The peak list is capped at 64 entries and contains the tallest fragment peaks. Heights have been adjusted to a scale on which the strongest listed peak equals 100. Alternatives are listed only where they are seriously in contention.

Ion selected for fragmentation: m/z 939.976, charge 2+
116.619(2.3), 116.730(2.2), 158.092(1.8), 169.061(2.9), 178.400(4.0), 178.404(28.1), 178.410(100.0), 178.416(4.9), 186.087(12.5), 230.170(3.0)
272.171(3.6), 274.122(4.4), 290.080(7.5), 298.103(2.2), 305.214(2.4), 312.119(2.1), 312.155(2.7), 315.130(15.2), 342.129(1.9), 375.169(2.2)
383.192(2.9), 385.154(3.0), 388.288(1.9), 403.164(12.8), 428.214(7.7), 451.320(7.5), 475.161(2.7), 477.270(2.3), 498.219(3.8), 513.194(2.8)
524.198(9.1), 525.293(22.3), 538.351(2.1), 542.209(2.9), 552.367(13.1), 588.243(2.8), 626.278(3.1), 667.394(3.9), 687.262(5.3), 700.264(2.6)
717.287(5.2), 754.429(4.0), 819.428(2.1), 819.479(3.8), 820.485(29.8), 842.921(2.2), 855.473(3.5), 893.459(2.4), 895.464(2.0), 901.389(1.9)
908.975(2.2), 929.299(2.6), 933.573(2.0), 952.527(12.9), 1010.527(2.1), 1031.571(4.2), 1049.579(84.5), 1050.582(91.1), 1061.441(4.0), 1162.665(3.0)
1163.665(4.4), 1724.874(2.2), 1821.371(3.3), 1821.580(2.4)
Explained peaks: y_1 +K(+304.21) = 451.320, y_2 +T = 552.367, y_3 +D = 667.394, y_4 +S = 754.429, y_5 +T = 855.473, y_6 +P = 952.527, y_7 +P = 1049.579, y_7++ = 525.293, y_8 +I = 1162.665, b_2 +NA = 186.087, b_3 +E = 315.130, b_4 +L = 428.214, b_5 +C(+57.02) = 588.243, b_6 +E = 717.287, y_7-H2O = 1031.571, b_2-NH3 = 169.061, b_3-NH3 = 298.103, b_6-NH3 = 700.264, a_2 = 158.092, internal PPTS = 383.192, internal ELC(+57.02)-H2O = 385.154, internal ELC(+57.02) = 403.164, internal PPTSD = 498.219, whole tag = 305.214, y_7 M+1 = 1050.582
Potential peptides:
#1 NAELC(+57.02)EIPPTSDTK(+304.21), 99%
Modifications: carbamidomethylation on C5 and a TMTpro tag on K14; Elemental formula: C73[13C]7H132N18[15N]2O29S; Monoisotopic mass: 1877.9365 Da; Protein match: UBX domain-containing protein 4 (UBXN4, Q92575); Residues: 151-164; Species: Homo sapiens; Neutral mass: 1877.937 Da; Order not fixed by the main ion series: N1-A2

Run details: In terms of species, the sample is from Homo sapiens. Recorded for this sample: strain: HCT116; material: cell lysate; extract: soluble fraction after 48-58 °C heat gradient; multiplexed treatments: water control, O-acetyl-ADP-ribose, ADP-ribose, nicotinamide, NAD, AMP (1 mM each). Proteins were cut into peptides with trypsin. Setup: Orbitrap Fusion Lumos, HCD.